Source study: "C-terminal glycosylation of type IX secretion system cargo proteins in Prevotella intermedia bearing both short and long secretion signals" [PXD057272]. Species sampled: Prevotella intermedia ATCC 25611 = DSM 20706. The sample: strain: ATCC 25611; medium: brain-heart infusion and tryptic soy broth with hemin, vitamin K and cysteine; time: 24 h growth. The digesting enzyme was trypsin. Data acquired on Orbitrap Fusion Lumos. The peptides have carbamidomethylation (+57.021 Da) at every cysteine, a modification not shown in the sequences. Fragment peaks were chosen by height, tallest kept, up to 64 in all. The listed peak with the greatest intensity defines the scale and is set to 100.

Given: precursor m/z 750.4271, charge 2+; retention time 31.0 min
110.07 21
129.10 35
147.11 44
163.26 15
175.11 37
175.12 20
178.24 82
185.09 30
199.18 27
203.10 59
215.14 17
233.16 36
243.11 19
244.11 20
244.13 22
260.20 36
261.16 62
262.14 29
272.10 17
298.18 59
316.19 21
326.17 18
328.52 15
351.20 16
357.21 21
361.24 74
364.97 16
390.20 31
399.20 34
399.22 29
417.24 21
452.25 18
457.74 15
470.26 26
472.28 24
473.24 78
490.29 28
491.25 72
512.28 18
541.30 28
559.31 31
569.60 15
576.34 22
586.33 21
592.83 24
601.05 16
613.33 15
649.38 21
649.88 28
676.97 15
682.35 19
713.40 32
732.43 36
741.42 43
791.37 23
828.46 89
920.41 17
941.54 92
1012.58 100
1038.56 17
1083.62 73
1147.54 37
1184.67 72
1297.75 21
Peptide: TTLTAAISKTLHDK [secure]
Mods: none; Mass error: +2.8 ppm; Cleavages seen: 12 of 13; Species: Prevotella intermedia; Measured neutral mass: 1498.840 Da
Marked peaks: y1 +K 147.11, y2 +D 262.14, y3 +H 399.20, y4 +L 512.28, y5 +T 613.33, y6 +K 741.42, y7 +S 828.46, y8 +I 941.54, y9 +A 1012.58, y10 +A 1083.62, y11 +T 1184.67, y11 2+ 592.83, y12 +L 1297.75, y12 2+ 649.38, b2 +TT 203.10, b3 +L 316.19, b4 +T 417.24, b6 +AA 559.31, y1-H2O 129.10, y2-H2O 244.13, b2-H2O 185.09, b3-H2O 298.18, b4-H2O 399.22, b5-H2O 470.26, b6-H2O 541.30, a2 175.11, int TL 215.14, int LTAA 357.21, imm(H) 110.07, y12 2+ isotope 649.88
Probable second peptide in the scan: LLQNIESESHFGK (2+), giving y3 351.20, y7 791.37, y8 920.41, y10 1147.54